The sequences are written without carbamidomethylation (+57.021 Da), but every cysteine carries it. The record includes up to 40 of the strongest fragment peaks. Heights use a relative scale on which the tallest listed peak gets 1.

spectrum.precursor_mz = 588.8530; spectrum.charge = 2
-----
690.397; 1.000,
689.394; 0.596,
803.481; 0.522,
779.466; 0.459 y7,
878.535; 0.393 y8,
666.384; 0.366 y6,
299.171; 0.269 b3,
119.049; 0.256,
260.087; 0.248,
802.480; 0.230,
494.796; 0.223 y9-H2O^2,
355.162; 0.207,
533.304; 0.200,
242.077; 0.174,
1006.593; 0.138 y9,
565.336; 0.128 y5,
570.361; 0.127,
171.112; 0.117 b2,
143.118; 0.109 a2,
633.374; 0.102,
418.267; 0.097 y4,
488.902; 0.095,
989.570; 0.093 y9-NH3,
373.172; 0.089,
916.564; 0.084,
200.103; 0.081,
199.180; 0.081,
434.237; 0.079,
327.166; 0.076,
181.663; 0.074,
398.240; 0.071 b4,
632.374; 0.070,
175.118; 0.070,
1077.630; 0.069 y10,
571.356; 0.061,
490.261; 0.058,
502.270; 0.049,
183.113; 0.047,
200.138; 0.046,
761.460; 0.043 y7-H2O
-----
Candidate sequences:
1. VAQVITFGTIK (99%)
Error: +0.0 ppm
Matched intensity: 35%
Bond coverage: 7 of 10
Source protein: DNA polymerase III subunit alpha (dnaE1, P9WNT7)
Residues: 447-457
Measured neutral mass: 1175.691 Da
Residues whose order the peaks leave open: G8-K11
Probable second peptide in the scan: DGSLLGVVTASR, charge 2, m/z 587.83; its peaks: 175.118: y1, 260.087: b3, 373.172: b4, 434.237: y4, 533.304: y5, 632.374: y6, 689.394: y7, 802.480: y8

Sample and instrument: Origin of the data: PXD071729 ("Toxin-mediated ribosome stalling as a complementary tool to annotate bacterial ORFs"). Sample from Mycobacterium tuberculosis H37Rv. Peptides were generated by digestion with trypsin. Data were collected on Orbitrap Eclipse.